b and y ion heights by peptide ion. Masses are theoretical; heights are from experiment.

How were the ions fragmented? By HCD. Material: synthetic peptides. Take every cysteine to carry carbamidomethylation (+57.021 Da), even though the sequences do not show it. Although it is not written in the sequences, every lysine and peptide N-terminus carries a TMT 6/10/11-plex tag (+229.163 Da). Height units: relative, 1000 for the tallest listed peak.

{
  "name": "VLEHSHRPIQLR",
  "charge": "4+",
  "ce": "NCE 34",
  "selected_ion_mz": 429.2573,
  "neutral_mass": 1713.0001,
  "Mz": [503.799,571.365,329.239,442.323,626.398,175.119,460.283,416.262,354.716,288.203,381.888,391.753,693.392,529.346,708.424,307.191,544.812,636.850,313.703,336.202,795.456],
  "relInt": [1000,947,842,825,737,684,421,193,140,105,105,105,105,88,70,53,53,53,35,35,35],
  "ann": ["y8²⁺","b3","b1","b2","y5","y1","y7²⁺","y3","b4²⁺","y2","y9³⁺","y6²⁺","y11²⁺","y4","b4","y7³⁺","b7²⁺","y10²⁺","y5²⁺","y8³⁺","b5"]
}

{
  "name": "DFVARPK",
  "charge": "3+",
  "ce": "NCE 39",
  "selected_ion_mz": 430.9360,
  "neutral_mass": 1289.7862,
  "Mz": [473.328,492.266,345.197,376.276,473.805,591.334,409.740,237.168,662.371,400.271,350.737],
  "relInt": [1000,580,570,560,510,400,220,180,180,50,40],
  "ann": ["y2","b2","b1","y1","y6²⁺","b3","b5²⁺","y2²⁺","b4","y5²⁺","y4²⁺"]
}

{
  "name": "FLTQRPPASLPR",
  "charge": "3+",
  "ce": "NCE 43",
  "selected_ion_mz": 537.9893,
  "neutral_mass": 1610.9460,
  "Mz": [737.430,640.378,377.239,490.323,438.269,175.119,591.370,719.429,614.356,272.172,369.219,543.325,320.692,472.288,618.365,570.840,670.898,385.256,561.823,486.795,511.299,447.269,535.321,875.530,1227.705],
  "relInt": [1000,510,500,440,360,330,310,280,270,250,180,170,140,130,90,80,60,40,40,30,30,20,20,20,20],
  "ann": ["y7","y6","b1","b2","b5²⁺","y1","b3","b4","b9²⁺","y2","y7²⁺","y5","y6²⁺","y4","y11²⁺","b8²⁺","b10²⁺","y3","y10²⁺","b6²⁺","y9²⁺","y8²⁺","b7²⁺","b5","b9"]
}

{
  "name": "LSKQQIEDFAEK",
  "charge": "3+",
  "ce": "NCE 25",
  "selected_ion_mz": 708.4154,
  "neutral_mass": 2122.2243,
  "Mz": [700.911,723.424,578.876,643.398,774.445,890.996,874.485,838.451,967.493,522.334,576.355,809.964,376.276,505.318,343.254,1080.578,458.305],
  "relInt": [1000,430,290,270,240,200,190,180,180,160,140,140,130,110,80,80,60],
  "ann": ["b8²⁺","y4","b6²⁺","b7²⁺","b9²⁺","y11²⁺","b11²⁺","y5","y6","b5²⁺","y3","b10²⁺","y1","y2","b1","y7","b4²⁺"]
}

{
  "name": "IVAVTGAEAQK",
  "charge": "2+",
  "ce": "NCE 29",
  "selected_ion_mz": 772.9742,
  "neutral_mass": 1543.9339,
  "Mz": [933.520,343.254,612.428,1202.694,442.323,1103.626,513.360,832.473,713.476,575.371,1032.589,376.276,970.577,704.414,504.334,841.534,770.497,775.451,1169.673,1041.614,601.851],
  "relInt": [1000,960,860,860,720,700,640,590,520,440,440,340,300,250,220,190,180,180,160,140,20],
  "ann": ["y7","b1","b4","y10","b2","y9","b3","y6","b5","y3","y8","y1","b8","y4","y2","b7","b6","y5","b10","b9","y10²⁺"]
}

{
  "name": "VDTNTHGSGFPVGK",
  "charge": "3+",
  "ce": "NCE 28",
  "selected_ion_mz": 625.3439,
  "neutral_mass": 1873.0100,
  "Mz": [629.418,623.307,549.773,433.297,315.213,760.404,477.746,521.262,449.235,977.562,659.356,897.463,532.366,833.508,376.276,444.266,557.814,721.367,920.540,715.883,1245.606],
  "relInt": [1000,750,420,200,150,150,140,140,130,90,80,80,70,70,60,60,60,60,60,30,30],
  "ann": ["y4","b10²⁺","b9²⁺","y2","y4²⁺","b5","b7²⁺","b8²⁺","b6²⁺","y8","b4","b6","y3","y6","y1","b2","y9²⁺","b12²⁺","y7","y12²⁺","b10"]
}